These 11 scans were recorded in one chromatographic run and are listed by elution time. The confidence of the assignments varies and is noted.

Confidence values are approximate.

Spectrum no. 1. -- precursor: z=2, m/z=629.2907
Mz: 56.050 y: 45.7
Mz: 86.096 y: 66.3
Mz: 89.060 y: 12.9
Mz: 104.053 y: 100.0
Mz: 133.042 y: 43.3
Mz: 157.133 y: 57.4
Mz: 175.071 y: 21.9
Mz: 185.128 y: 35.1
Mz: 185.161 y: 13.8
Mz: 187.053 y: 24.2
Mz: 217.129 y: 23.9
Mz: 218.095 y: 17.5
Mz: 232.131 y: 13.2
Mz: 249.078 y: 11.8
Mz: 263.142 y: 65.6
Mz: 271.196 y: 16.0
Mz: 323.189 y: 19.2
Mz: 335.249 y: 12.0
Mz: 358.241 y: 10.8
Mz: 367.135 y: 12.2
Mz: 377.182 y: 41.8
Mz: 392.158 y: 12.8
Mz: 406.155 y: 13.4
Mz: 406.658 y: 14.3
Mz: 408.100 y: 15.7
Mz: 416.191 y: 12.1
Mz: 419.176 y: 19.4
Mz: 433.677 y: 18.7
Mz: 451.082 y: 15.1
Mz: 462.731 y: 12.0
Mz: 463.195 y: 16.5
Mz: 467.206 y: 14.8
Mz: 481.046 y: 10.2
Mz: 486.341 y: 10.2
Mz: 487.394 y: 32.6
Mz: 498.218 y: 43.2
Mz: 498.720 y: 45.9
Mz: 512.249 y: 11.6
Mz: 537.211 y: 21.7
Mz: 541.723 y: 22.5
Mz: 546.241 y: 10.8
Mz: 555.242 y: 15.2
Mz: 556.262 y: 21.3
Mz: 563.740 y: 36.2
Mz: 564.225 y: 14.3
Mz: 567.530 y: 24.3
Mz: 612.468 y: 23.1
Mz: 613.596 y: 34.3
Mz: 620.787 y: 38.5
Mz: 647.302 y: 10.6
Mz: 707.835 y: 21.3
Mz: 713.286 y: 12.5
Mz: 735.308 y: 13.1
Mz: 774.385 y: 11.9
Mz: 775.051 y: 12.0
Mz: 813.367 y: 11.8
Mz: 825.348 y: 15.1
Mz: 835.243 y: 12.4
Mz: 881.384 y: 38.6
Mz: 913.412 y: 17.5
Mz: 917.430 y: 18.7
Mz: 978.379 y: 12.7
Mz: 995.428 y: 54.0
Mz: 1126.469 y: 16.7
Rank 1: ALC(+57.02)ADHNVNML, 99%
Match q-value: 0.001; From protein: 40S ribosomal protein S12 (L484_013506, W9R0I8); Position in protein: 77-87
Fragment assignments: [(104.053, "imm(M)"), (86.096, "imm(L/I)"), (263.142, "y2"), (157.133, "a2"), (995.428, "b9"), (498.720, "b9++ 13C"), (133.042, "imm(C(cam))"), (498.218, "b9++"), (377.182, "y3"), (881.384, "b8"), (563.740, "b10++"), (185.128, "b2"), (913.412, "y8"), (1126.469, "b10"), (825.348, "y7-NH3"), (367.135, "DHN internal"), (416.191, "b4")]

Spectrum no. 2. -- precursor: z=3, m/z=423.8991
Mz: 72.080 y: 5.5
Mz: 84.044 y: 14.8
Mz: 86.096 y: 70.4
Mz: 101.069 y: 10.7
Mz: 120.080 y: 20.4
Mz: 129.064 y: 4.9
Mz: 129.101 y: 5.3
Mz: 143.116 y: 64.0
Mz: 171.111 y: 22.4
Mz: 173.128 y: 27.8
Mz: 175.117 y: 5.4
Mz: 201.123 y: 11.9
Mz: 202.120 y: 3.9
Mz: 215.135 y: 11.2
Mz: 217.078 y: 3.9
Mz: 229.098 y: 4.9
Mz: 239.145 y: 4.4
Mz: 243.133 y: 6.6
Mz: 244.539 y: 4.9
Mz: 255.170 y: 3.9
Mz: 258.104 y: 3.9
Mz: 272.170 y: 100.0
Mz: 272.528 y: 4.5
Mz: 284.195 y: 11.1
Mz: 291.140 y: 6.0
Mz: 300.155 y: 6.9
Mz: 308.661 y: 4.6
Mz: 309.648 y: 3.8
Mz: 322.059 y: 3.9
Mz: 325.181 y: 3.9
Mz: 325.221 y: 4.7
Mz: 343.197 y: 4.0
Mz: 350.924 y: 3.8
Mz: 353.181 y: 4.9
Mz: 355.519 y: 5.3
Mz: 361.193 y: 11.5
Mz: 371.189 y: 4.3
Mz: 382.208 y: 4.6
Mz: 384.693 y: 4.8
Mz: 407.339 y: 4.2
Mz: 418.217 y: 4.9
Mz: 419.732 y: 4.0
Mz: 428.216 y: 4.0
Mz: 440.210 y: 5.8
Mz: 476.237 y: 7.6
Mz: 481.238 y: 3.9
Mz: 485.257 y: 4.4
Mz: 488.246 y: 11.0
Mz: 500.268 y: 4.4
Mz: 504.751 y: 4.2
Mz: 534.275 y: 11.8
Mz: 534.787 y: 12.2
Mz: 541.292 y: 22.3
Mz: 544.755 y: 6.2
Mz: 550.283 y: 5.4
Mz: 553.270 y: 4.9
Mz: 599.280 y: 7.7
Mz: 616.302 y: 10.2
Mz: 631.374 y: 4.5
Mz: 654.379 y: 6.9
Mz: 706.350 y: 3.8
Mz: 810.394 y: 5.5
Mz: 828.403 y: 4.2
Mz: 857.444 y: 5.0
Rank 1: no peptide assigned

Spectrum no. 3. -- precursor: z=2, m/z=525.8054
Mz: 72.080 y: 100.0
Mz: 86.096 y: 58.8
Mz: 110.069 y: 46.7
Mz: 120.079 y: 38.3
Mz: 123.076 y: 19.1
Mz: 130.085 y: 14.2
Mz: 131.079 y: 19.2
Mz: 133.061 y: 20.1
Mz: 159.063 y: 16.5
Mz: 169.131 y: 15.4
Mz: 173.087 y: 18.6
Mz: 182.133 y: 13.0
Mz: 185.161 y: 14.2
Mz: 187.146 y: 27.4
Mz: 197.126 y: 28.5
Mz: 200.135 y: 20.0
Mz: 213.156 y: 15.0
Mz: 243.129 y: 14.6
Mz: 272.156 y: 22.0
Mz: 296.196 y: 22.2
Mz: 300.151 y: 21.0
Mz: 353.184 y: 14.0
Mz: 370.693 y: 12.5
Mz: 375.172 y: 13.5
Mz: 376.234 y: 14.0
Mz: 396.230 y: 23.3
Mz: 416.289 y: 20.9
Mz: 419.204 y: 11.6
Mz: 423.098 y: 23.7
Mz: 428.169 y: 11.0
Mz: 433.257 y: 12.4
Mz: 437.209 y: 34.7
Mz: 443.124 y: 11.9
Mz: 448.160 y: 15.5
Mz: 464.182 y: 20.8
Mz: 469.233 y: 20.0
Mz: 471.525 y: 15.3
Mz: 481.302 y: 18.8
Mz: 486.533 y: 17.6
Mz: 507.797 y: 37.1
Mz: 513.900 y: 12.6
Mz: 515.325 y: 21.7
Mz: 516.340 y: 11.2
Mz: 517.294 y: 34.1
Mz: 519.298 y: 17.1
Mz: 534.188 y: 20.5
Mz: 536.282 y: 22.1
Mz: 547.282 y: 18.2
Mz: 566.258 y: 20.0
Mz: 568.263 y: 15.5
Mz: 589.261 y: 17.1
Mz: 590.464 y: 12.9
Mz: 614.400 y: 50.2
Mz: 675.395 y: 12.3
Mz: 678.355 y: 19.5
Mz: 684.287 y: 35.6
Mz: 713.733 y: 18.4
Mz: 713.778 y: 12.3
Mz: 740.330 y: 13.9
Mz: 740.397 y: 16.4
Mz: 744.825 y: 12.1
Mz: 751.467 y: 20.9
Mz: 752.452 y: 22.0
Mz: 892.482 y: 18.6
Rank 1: none found

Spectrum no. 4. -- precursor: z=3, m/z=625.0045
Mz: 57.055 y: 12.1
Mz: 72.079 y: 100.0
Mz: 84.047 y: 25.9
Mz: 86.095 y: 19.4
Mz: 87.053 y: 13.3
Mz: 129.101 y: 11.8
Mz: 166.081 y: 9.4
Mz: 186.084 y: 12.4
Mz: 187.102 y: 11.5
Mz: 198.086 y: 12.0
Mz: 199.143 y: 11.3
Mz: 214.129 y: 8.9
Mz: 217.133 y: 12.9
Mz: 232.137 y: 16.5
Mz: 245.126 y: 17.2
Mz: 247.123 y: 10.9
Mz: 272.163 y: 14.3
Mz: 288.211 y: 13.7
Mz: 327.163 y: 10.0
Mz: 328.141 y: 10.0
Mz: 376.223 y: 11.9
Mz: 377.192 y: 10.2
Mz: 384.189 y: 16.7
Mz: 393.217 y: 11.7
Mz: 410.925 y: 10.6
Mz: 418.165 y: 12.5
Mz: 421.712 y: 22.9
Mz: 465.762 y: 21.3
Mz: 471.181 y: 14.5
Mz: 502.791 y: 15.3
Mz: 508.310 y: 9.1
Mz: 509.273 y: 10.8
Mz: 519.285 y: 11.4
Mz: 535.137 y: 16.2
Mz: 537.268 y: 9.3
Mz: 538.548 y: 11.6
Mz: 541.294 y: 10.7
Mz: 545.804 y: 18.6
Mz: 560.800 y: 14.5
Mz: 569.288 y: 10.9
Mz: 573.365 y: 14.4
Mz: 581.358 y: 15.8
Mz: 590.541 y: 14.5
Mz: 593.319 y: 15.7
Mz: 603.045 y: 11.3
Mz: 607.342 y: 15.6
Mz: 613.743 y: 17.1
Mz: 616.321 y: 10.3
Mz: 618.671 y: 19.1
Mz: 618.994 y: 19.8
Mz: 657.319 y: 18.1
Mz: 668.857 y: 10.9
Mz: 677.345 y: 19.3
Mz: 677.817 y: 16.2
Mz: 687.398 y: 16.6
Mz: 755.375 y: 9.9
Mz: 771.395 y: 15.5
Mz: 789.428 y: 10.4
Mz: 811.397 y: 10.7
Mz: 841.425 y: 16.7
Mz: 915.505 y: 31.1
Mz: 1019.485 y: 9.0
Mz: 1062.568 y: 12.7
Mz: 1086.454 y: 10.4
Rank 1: KLTEN(+0.98)GQSVDLNVVLDK, 20% / KLTENGQSVDLNVVLDK picked at isotope +1, 20% / none of these, 60%
Fragment assignments, assuming the first: [(72.079, "imm(V)"), (915.505, "y8"), (618.994, "p-H2O+++"), (86.095, "imm(L/I)"), (687.398, "y6"), (573.365, "y5"), (129.101, "y1-H2O"), (569.288, "b5-H2O"), (537.268, "b10++")]

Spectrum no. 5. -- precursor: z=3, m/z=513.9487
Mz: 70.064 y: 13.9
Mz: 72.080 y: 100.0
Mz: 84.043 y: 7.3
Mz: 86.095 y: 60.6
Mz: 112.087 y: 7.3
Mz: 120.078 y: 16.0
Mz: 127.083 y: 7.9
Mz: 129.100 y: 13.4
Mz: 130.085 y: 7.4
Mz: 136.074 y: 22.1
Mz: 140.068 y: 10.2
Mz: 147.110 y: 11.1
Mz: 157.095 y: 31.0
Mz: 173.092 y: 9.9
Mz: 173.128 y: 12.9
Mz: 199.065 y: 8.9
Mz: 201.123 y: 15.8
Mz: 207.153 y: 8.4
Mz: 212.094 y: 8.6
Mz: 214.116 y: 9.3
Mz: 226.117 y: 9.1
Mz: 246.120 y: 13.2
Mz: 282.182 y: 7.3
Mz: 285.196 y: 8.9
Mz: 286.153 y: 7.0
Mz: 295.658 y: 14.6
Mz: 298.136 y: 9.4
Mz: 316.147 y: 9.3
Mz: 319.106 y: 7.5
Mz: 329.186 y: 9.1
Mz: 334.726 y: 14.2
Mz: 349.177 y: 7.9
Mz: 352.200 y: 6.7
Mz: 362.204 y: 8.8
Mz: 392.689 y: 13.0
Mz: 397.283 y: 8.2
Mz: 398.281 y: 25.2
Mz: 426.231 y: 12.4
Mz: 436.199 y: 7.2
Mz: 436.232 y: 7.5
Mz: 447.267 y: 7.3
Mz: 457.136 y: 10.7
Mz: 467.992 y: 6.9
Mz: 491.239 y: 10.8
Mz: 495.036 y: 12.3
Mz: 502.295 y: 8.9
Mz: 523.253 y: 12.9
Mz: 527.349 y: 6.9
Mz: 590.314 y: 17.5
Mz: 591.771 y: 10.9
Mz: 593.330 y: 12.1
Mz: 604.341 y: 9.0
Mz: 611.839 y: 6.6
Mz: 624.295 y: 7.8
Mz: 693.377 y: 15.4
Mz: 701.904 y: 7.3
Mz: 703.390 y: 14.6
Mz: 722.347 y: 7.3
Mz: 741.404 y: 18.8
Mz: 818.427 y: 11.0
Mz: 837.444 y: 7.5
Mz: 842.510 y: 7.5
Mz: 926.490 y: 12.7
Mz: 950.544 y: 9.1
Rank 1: SLLHTAVDLVNETK, 55% / none of these, 45%
Fragment assignments: [(72.080, "imm(V)"), (86.095, "imm(L/I)"), (590.314, "y5"), (201.123, "b2"), (295.658, "y5++"), (703.390, "y6"), (129.100, "y1-H2O"), (173.128, "a2"), (147.110, "y1"), (818.427, "y7"), (491.239, "y4"), (950.544, "b9"), (837.444, "b8"), (130.085, "y1-NH3"), (84.043, "imm(E-H2O)"), (352.200, "y6++")]

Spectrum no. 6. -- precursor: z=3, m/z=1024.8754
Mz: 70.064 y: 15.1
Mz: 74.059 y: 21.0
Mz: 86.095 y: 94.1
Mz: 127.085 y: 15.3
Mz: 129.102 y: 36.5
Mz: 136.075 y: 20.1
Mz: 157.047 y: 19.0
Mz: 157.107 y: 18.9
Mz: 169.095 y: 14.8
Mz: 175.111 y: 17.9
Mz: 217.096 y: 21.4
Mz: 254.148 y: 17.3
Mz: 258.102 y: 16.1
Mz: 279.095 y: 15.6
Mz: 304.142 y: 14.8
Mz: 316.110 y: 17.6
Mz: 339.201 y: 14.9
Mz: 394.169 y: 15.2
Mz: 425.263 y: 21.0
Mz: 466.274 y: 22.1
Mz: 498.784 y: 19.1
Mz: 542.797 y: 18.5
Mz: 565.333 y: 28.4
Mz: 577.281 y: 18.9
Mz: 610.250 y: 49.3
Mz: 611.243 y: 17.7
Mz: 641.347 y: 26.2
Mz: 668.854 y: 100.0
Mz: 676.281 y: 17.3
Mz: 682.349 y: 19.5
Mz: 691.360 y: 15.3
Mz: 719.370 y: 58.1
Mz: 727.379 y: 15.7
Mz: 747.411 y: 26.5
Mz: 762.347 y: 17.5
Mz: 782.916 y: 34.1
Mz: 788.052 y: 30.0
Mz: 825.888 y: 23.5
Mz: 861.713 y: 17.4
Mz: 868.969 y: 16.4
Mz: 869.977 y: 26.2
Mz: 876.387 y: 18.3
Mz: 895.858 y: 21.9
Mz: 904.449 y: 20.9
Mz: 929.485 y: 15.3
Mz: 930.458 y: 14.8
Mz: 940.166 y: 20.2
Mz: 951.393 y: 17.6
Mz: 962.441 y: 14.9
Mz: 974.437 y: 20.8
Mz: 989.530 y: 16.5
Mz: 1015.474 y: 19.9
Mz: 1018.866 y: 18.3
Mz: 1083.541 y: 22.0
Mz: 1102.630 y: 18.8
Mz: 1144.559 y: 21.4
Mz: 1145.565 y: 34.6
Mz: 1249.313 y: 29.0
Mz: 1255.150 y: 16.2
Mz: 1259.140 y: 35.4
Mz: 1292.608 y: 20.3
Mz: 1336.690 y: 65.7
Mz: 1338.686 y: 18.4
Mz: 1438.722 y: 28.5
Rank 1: no peptide assigned

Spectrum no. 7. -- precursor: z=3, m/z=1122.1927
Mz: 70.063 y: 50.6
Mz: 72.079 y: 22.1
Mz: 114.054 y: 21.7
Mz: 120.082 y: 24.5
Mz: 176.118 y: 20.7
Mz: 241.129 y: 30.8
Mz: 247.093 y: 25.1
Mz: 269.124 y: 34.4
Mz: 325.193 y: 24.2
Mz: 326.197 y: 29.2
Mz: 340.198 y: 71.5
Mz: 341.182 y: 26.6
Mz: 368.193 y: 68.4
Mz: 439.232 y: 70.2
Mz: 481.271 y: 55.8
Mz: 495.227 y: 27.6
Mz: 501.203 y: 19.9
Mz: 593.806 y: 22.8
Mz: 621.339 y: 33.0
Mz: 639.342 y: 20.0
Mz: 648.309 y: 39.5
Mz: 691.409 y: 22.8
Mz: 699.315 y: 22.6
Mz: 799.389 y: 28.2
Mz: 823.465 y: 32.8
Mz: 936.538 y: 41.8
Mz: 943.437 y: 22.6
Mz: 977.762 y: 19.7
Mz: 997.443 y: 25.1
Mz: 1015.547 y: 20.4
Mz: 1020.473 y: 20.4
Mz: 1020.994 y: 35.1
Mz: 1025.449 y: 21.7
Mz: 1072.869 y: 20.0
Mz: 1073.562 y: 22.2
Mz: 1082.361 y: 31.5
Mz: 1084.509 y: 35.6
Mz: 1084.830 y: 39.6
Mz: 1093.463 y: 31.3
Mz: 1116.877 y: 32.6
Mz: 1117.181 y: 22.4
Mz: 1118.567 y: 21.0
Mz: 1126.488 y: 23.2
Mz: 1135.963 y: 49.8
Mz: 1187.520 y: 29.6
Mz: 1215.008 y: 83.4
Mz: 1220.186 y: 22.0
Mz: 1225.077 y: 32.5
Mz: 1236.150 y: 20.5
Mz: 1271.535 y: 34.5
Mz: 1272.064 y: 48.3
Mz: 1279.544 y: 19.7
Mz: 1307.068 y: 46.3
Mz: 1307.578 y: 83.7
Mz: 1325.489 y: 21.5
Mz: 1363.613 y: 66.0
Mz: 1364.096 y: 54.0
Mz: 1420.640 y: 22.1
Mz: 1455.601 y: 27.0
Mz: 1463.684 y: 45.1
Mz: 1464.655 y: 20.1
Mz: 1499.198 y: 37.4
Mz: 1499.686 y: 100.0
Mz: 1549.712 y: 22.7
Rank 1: GGPGVASILAIGTSNPSNYFNQAEYADYYFR and a sodium ion in place of a proton (+21.982 Da), position not fixed by the fragments, 40% / none of these, 60%
Fragment assignments: [(1307.578, "y22++ 13C"), (1215.008, "y20++"), (340.198, "a5"), (439.232, "b6"), (368.193, "b5"), (1363.613, "y23++"), (70.063, "imm(P)"), (1135.963, "y18++"), (1307.068, "y22++"), (1463.684, "y25++"), (936.538, "b11"), (648.309, "y4"), (1499.198, "y26++"), (1271.535, "y21++"), (269.124, "b4"), (621.339, "b8-H2O"), (823.465, "b10"), (241.129, "a4"), (997.443, "y7"), (120.082, "imm(F)"), (72.079, "imm(V)"), (639.342, "b8")]

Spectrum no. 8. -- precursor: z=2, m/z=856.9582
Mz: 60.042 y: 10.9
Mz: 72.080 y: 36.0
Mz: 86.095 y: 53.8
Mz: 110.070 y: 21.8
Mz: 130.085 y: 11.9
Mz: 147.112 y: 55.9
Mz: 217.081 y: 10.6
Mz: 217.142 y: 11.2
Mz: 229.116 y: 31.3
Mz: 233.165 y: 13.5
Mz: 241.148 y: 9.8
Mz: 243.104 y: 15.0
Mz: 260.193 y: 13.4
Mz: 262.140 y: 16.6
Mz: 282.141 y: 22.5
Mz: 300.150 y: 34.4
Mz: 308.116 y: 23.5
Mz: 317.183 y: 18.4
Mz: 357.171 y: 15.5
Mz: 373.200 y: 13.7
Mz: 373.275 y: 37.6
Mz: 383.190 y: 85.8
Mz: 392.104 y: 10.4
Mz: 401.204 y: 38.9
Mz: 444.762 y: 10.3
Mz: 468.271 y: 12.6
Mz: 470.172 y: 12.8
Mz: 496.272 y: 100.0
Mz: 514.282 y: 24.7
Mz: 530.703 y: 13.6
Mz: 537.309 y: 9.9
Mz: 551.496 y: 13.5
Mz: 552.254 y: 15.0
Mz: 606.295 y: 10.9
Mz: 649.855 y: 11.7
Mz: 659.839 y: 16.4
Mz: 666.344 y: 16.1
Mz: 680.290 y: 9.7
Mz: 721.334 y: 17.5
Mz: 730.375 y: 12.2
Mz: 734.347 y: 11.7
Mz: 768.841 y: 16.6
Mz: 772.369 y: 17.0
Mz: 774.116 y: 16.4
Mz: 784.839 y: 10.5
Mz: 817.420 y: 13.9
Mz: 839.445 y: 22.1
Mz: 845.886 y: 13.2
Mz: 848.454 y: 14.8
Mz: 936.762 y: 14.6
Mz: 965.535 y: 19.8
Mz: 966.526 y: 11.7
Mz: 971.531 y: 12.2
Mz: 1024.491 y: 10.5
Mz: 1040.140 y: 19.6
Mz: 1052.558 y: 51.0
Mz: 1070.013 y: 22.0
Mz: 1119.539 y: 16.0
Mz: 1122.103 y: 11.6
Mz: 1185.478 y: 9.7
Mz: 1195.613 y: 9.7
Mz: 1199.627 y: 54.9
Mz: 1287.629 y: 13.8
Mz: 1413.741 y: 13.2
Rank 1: ISAQ(+0.98)LFSSDGYGILIK, 80% / none of these, 20%
Fragment assignments: [(496.272, "b5-H2O"), (383.190, "b4-H2O"), (147.112, "y1"), (1199.627, "y11"), (86.095, "imm(L/I)"), (1052.558, "y10"), (401.204, "b4"), (373.275, "y3"), (514.282, "b5"), (965.535, "y9"), (848.454, "p-NH3++"), (817.420, "b8-H2O"), (260.193, "y2"), (730.375, "b7-H2O"), (130.085, "y1-NH3")]

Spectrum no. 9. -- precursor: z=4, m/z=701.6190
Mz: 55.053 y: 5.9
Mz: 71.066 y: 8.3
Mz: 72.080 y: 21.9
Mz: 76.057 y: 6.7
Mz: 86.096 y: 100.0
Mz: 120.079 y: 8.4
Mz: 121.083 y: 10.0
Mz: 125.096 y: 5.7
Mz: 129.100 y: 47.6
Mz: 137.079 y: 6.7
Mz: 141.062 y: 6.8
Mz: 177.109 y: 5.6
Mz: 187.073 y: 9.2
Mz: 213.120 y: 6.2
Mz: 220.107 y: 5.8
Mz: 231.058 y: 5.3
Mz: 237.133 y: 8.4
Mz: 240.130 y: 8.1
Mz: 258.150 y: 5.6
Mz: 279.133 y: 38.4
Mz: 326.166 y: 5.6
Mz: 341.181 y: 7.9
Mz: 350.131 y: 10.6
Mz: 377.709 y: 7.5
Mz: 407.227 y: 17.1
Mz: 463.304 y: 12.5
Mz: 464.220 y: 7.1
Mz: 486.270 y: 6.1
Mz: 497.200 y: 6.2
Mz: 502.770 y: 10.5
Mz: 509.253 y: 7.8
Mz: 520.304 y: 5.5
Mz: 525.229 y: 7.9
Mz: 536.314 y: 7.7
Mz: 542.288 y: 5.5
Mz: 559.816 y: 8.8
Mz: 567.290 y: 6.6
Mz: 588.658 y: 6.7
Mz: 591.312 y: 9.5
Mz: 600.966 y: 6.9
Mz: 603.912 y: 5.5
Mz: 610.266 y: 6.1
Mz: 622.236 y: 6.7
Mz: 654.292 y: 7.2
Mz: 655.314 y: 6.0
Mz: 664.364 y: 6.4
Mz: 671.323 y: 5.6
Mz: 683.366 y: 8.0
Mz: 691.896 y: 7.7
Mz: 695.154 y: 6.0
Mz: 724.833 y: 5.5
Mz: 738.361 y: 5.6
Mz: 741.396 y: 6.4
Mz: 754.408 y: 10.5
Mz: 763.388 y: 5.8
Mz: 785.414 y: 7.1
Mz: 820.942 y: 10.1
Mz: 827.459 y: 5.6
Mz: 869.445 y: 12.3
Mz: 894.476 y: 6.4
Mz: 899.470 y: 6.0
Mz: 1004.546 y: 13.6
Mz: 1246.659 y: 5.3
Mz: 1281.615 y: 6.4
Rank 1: VHILPIDDTIEGVTGNLFDAYLKPY, 90%
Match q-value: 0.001
Fragment assignments: [(86.096, "imm(L/I)"), (279.133, "y2"), (72.080, "imm(V)"), (407.227, "y3"), (1004.546, "b9"), (463.304, "b4"), (869.445, "y7"), (350.131, "DAY internal"), (502.770, "b9++"), (754.408, "y6"), (237.133, "b2"), (120.079, "imm(F)"), (683.366, "y5"), (377.709, "y6++"), (894.476, "b17++"), (497.200, "FDAY internal"), (520.304, "y4"), (231.058, "DD internal"), (1246.659, "b11")]

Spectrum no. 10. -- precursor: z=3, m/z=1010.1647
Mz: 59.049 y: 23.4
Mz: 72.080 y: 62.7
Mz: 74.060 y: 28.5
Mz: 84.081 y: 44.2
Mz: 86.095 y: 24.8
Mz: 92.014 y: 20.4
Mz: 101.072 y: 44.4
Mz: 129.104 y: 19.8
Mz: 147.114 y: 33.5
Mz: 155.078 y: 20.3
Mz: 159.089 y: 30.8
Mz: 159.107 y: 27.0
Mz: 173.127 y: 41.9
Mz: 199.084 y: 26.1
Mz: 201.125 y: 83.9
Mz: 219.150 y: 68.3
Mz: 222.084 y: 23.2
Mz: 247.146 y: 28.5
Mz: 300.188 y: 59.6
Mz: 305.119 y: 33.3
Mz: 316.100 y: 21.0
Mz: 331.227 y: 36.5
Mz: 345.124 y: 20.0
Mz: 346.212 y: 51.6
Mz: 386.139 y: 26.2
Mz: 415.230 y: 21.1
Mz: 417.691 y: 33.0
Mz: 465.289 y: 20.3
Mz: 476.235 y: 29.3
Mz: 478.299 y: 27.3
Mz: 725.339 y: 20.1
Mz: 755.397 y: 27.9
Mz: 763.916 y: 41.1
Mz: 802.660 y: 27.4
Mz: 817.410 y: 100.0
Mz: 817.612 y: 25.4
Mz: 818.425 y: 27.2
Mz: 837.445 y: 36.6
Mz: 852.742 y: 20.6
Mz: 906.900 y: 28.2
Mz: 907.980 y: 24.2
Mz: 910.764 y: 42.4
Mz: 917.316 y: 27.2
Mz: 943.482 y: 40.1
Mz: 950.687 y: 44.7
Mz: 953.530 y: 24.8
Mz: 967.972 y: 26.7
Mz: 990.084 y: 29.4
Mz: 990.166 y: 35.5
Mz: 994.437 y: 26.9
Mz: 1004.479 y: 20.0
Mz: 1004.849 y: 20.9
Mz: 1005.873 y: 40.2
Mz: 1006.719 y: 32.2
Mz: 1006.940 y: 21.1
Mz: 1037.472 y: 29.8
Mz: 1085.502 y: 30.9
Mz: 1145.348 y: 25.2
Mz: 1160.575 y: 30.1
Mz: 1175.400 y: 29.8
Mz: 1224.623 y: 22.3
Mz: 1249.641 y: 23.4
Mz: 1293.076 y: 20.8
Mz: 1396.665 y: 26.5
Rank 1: TVVMQSTIGDLIDPAGWAEWDKDFALK plus a sodium ion in place of a proton (+21.982 Da), site not determined, 35% / none of these, 65%
Fragment assignments: [(817.410, "y14++"), (201.125, "b2"), (72.080, "imm(V)"), (300.188, "b3"), (101.072, "imm(Q)"), (84.081, "imm(K-NH3)"), (173.127, "a2"), (147.114, "y1"), (159.089, "imm(W)"), (74.060, "y1++"), (478.299, "y4"), (86.095, "imm(L/I)"), (1004.479, "p-NH3+++"), (129.104, "y1-H2O")]

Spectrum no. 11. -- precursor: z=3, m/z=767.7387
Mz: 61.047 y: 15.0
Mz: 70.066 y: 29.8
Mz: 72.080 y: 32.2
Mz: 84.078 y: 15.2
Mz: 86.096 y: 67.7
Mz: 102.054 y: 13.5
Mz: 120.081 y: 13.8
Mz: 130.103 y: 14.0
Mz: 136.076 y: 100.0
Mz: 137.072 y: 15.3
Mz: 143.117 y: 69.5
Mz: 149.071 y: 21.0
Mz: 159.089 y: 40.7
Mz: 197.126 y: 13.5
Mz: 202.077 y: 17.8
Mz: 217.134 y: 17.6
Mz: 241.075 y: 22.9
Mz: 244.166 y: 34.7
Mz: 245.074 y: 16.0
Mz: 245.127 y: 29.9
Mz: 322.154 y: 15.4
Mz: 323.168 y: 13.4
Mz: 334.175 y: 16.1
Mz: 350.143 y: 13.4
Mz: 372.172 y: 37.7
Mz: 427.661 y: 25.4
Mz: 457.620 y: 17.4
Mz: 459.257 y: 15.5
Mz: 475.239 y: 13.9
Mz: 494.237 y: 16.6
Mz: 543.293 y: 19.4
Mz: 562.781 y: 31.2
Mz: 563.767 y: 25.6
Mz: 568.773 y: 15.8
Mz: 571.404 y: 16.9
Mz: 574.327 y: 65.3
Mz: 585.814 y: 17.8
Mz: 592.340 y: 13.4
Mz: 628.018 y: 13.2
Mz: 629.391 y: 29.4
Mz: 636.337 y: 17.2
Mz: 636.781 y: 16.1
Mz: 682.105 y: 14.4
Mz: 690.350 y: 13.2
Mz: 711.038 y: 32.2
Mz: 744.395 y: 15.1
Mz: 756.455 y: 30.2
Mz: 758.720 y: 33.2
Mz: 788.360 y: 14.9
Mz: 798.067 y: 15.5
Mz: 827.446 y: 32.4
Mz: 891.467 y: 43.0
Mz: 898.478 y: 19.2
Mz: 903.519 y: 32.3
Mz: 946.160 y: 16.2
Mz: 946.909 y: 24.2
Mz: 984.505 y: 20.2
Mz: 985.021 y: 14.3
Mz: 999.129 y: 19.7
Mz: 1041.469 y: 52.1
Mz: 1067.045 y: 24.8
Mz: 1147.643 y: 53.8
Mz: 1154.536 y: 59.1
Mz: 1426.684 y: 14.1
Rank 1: GIYWQEELIPFFQAVTLPK with a sodium ion in place of a proton (+21.982 Da); the site is not settled, 40% / none of these, 60%
Fragment assignments: [(136.076, "imm(Y)"), (143.117, "a2"), (86.096, "imm(L/I)"), (574.327, "y10++"), (1154.536, "b9"), (1147.643, "y10"), (1041.469, "b8"), (891.467, "y15++"), (159.089, "imm(W)"), (244.166, "y2"), (827.446, "y14++"), (903.519, "y8"), (72.080, "imm(V)"), (756.455, "y7"), (245.127, "PF internal"), (70.066, "imm(P)"), (984.505, "y16++"), (217.134, "PF-CO internal"), (494.237, "FFQA internal"), (334.175, "b3"), (120.081, "imm(F)"), (102.054, "imm(E)")]

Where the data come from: In terms of species, the sample is from Morus alba. Digestion enzyme: trypsin. Fragmentation: CID; instrument: 6550 iFunnel Q-TOF LC/MS.